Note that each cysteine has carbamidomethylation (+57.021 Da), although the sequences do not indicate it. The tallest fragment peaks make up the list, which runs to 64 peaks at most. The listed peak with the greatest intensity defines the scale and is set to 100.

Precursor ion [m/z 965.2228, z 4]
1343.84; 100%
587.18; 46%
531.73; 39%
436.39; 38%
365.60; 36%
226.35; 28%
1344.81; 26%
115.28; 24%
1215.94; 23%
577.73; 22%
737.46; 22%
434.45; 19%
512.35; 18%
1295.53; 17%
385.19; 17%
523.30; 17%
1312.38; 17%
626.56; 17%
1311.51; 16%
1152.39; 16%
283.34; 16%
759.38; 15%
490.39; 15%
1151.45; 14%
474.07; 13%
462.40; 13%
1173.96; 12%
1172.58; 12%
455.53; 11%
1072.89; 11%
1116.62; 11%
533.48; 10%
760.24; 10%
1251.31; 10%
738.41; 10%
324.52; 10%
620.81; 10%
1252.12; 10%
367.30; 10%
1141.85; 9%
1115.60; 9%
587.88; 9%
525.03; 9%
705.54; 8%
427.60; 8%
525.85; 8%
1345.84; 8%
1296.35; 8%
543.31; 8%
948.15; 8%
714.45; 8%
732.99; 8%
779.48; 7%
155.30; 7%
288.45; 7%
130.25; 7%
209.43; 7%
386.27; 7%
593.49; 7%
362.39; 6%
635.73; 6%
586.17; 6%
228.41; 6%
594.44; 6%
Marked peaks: 130.25 is y1-NH3; 228.41 is b2; 365.60 is b3; 367.30 is y7 2+; 434.45 is y4; 436.39 is b4; 533.48 is y5 or b5; 587.18 is b11 2+; 593.49 is y11 2+; 635.73 is b12 2+; 714.45 is b14 2+; 759.38 is b7; 1115.60 is y19 2+; 1151.45 is y20 2+; 1172.58 is b11; 1215.94 is y21 2+; 1251.31 is y22 2+
Peptide matches:
* VQHAPPEMGPQPSAEASWQFFM(ox)SDKPLNLSVSLSK with an M+1 precursor (50%)
* VQHAPPEMGPQPSAEASWQFFM(ox)SDKPLN(deam)LSVSLSK (15%)
* VQHAPPEMGPQPSAEASWQ(deam)FFM(ox)SDKPLNLSVSLSK (15%)
Precursor neutral mass: 3856.862 Da (M+1 peak)

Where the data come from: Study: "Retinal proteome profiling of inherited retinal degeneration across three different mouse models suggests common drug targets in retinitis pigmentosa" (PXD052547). Biological source: Mus musculus. The study profiles the retinal proteome of three inherited retinal degeneration mouse models (rd10, RhoP23H/WT and Rpe65 knockout) against age- and sex-matched wild-type mice to find shared disease pathways and drug targets in retinitis pigmentosa. Cohorts were raised at two institutions and measured in three facilities with data-dependent or data-independent acquisition. The runs here are P23H heterozygous retinas from one data-dependent acquisition cohort. Conditions of this sample: material: retina; genotype: RhoP23H/WT heterozygous; health: retinitis pigmentosa model (autosomal dominant). Protein cleavage by trypsin. Instrument used: Orbitrap Fusion Lumos. Fragmentation used: HCD. Low-resolution MS/MS; allow 0.5 m/z on fragment masses.